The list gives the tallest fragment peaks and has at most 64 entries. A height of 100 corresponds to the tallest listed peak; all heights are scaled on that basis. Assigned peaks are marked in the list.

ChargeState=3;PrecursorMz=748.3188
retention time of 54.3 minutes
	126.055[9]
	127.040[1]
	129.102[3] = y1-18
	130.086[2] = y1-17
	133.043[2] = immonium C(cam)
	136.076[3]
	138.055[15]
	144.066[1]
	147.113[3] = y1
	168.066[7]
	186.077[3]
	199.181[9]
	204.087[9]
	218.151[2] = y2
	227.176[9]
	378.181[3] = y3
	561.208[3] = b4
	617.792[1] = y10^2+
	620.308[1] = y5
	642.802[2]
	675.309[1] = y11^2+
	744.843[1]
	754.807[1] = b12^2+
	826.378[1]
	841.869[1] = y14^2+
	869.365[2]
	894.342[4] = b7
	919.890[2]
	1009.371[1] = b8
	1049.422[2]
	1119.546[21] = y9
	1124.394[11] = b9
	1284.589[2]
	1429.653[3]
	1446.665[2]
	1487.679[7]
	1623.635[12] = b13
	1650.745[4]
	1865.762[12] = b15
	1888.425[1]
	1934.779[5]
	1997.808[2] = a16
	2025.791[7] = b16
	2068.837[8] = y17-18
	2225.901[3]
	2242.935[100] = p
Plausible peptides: {"RC(+57.02)EDFADDDIRDDIEC(+57.02)AK": "99%"}
Calculated mass: 2241.9267 Da | Precursor mass error: +3.5 ppm | Share of listed intensity explained: 67% | Backbone bonds with an ion: 9 of 17 | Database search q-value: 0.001 | Stretches of unproven order: R1-D4, F5-D7, I10-D12, I14-E15

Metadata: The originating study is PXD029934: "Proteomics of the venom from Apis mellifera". The material is from Apis mellifera. The sample: material: crude venom. Proteolysis: trypsin. The experiment used Q Exactive HF-X as its mass spectrometer.